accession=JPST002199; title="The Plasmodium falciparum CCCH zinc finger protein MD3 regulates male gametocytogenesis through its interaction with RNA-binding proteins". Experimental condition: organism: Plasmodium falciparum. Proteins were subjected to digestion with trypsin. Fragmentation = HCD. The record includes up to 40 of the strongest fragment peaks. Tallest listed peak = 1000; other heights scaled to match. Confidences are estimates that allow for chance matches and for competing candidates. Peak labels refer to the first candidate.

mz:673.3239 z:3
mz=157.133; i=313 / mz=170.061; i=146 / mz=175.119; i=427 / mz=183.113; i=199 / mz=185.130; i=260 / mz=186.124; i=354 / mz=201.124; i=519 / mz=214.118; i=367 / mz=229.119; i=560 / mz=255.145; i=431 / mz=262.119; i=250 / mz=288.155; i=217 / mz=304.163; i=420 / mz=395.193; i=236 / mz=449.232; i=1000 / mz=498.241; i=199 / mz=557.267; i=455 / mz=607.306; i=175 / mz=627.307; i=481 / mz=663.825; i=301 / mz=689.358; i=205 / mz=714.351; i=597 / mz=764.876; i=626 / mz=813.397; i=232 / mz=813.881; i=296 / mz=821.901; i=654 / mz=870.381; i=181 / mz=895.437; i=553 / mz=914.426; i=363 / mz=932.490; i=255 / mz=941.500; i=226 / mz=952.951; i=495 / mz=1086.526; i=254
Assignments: y1 (175.119), y2 (304.163), y5 (627.307), y7^2 (449.232), y9^2 (557.267), y11^2 (663.825), y12^2 (714.351), y13^2 (764.876), y14^2 (821.901), y15^2 (895.437), y16^2 (952.951), b2 (229.119), a2 (201.124), int NV-CO (186.124), int NV (214.118), int FN (262.119)
Best candidate: LDFNTTNVTDNRPPEER
Confidence in the match: 99%
PTMs: none
Molecular formula: C84H132N26O32
Calculated monoisotopic mass: 2016.9501 Da
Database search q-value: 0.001
Peptide ends: one end was not made by the enzyme
Residues the ladder does not order: N7-V8, T9-D10, N11-R12, P13-E15